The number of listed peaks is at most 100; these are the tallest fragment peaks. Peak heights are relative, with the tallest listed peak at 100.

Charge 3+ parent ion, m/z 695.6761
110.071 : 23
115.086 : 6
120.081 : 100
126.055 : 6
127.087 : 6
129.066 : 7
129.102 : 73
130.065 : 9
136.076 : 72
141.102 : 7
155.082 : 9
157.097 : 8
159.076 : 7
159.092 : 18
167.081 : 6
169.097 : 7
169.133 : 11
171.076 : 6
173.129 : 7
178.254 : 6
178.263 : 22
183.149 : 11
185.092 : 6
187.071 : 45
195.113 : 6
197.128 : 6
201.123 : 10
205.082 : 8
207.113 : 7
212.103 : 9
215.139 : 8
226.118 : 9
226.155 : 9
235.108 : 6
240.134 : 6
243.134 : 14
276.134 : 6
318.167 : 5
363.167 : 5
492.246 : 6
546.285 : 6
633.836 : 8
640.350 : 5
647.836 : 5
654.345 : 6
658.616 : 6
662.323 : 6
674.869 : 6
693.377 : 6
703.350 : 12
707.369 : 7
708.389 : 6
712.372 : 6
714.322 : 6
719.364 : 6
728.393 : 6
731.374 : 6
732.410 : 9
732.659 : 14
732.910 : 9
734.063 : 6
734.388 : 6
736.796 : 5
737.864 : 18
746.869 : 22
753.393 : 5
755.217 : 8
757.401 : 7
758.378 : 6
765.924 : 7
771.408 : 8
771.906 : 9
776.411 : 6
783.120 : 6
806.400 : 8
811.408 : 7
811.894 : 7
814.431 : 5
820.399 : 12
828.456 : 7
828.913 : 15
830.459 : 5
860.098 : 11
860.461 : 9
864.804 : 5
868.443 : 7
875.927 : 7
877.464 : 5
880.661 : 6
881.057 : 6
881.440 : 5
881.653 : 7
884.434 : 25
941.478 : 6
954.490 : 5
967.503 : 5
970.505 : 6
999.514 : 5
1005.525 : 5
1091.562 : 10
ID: [Gln->pyro-Glu]-QDPKGNRIAQWQSFQLEG
Assignment confidence: strong
PTMs: cyclisation to pyroglutamate on the N-terminus
Chemical formula: C92H137N27O29
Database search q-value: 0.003
Order taken from the database: Q1-Q10, W11-Q12, E17-G18
Peak annotations: immonium F 120.081, immonium W 159.092, y2-H2O 187.071, y2 205.082, y3 318.167, int QSF 363.167, b10^2 546.285, y6-H2O 662.323, b12^2 703.350, b13-H2O^2 737.864, b13^2 746.869, b14-NH3^2 811.894, b14^2 820.399, b15-NH3^2 875.927, b15^2 884.434, b10 1091.562

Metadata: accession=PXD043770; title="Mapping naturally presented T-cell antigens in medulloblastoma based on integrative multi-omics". Species of origin: Homo sapiens. The sample: material: brain tumor tissue; clinical group: medulloblastoma; extract: HLA class II immunoprecipitation (Tü39 and L243). Protease treatment was omitted before the peptides were measured. Recorded with HCD fragmentation (instrument: Orbitrap Fusion Lumos).